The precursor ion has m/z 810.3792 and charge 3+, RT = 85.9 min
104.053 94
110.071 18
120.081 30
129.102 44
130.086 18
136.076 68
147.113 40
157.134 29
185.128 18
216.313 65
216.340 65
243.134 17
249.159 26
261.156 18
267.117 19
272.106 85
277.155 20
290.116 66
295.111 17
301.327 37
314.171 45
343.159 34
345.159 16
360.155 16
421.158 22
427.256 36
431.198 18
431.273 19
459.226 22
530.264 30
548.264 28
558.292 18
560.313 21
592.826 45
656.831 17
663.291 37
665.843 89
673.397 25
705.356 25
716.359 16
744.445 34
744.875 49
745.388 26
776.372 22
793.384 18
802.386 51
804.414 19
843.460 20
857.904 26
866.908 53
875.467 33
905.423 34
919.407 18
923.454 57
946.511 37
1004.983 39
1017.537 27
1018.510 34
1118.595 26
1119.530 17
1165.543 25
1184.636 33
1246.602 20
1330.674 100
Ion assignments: immonium M = 104.053, y1-H2O = 129.102, y1-NH3 = 130.086, immonium Y = 136.076, y1 = 147.113, AL-CO internal = 157.134, AL internal = 185.128, LE internal = 243.134, YL-CO internal = 249.159, MY-CO internal = 267.117, b3-H2O = 272.106, YL internal = 277.155, b3 = 290.116, MY internal = 295.111, ALE internal = 314.171, AAMA internal = 345.159, b4 = 421.158, y4 = 431.273, y5 = 560.313, y13-H2O²⁺ = 656.831, y13²⁺ = 665.843, y6 = 673.397, y14²⁺ = 716.359, y7 = 744.445, y15²⁺ = 744.875, y16-H2O²⁺ = 793.384, y16²⁺ = 802.386, y17-H2O²⁺ = 857.904, y17²⁺ = 866.908, y8 = 875.467, y18²⁺ = 923.454, y9 = 946.511, y19²⁺ = 1004.983, y10 = 1017.537, y11 = 1118.595, y13 = 1330.674
Ranking:
  ASMMYLEN[Deamidated]GTPDTAAMALERAGK (firm, 99%)
Matched intensity: 63%
Organism: Mus musculus
Order taken from the database: A1-M3, P11-D12, R20-G22

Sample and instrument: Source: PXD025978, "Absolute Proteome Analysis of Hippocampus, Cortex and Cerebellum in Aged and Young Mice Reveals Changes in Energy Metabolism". The sample under study is from Mus musculus. Label-free total protein approach proteomics comparing young (1 month) and aged (22 month) mouse brains. Hippocampus, frontal cortex and cerebellum from five animals per age group were analysed to assess age-related changes in energy metabolism and neurotransmission proteins. Experimental condition: strain: C57BL/10J; extract: SDS lysate, MED FASP LysC and trypsin digest. The digest was prepared with trypsin. Note that the data were acquired on Q Exactive HF with HCD fragmentation.